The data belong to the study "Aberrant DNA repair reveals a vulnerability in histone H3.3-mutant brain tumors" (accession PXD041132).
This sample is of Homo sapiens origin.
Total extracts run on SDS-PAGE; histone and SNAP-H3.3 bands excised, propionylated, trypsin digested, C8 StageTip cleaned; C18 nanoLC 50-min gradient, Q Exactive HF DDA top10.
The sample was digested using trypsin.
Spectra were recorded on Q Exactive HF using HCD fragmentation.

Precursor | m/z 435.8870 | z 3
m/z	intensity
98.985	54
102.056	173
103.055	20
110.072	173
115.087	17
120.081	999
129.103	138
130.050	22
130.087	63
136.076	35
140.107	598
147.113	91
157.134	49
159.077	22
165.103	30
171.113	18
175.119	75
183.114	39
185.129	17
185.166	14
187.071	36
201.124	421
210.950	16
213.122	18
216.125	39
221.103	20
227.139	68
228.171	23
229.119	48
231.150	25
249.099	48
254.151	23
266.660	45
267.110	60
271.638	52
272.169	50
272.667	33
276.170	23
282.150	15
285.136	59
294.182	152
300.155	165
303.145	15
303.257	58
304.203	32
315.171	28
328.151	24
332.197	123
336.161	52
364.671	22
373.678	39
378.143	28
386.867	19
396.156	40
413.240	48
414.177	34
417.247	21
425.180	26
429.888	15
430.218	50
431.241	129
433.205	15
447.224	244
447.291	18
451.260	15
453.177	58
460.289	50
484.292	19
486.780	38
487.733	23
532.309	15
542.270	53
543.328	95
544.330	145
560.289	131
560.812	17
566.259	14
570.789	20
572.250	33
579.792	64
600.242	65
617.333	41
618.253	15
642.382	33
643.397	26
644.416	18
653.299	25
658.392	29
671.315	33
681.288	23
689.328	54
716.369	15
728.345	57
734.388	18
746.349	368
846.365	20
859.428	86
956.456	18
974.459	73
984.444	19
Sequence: FK(prop)DLGEEHFK (prob. 90%)
Molecular formula: C61H88N14O18
Calculated monoisotopic mass: 1304.6401 Da
Protein match: Albumin (ALB, P02769)
Residues: 35-44
Protein's organism: Bos taurus
Precursor neutral mass: 1304.639 Da
Residues the ladder does not order: none
Peaks accounted for: 102.06 immonium E, 110.07 immonium H, 120.08 immonium F, 129.10 y1-18, 130.09 y1-17, 147.11 y1, 159.08 int. GE-28, 171.11 int. LG, 187.07 int. GE, 201.12 int. DL-28, 216.13 y3(2+), 229.12 int. DL, 249.10 int. EH-18, 267.11 int. EH, 271.64 y4-18(2+), 276.17 y2-18, 285.14 int. HF, 294.18 y2, 300.16 int. K(prop)D, 304.20 a2, 315.17 b2-17, 332.20 b2, 336.16 y5-18(2+), 364.67 y6-18(2+), 373.68 y6(2+), 386.87 y9(3+), 413.24 int. K(prop)DL, 414.18 int. EHF, 429.89 prec-18(3+), 430.22 y7(2+), 431.24 y3, 447.22 b3, 453.18 int. GEEH, 487.73 y8(2+), 542.27 y4-18, 560.29 y4, 570.79 y9-18(2+), 579.79 y9(2+), 617.33 b5, 671.32 y5-18, 689.33 y5, 728.35 y6-18, 746.35 y6, 859.43 y7, 956.46 y8-18, 974.46 y8